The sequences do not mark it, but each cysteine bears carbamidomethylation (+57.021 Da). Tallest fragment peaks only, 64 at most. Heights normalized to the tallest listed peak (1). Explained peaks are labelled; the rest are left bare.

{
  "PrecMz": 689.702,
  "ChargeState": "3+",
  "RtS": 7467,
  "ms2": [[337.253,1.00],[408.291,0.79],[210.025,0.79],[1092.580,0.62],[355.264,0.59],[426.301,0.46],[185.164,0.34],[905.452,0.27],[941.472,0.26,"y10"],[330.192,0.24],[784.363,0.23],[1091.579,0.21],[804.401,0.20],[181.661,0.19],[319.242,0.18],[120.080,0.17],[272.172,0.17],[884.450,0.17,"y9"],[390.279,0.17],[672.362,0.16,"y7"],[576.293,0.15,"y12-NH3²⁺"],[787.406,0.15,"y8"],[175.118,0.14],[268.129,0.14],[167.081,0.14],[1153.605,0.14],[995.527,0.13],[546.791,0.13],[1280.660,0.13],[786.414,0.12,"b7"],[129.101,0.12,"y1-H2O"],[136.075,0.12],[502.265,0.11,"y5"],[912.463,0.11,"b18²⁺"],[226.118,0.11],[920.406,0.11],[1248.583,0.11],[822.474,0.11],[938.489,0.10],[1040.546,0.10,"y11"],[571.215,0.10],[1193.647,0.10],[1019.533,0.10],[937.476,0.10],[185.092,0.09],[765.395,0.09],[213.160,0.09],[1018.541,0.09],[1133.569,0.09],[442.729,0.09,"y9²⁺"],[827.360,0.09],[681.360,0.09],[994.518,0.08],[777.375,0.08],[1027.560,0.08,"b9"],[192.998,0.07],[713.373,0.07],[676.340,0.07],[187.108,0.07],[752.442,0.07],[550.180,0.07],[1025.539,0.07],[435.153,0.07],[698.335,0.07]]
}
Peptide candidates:
#1 KLAW[+3.9949]PADLQVGPDGLGNSPK - 30%

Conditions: The sample was sourced from Mycobacterium tuberculosis H37Rv. Proteolysis: trypsin. These spectra were measured on Orbitrap Eclipse.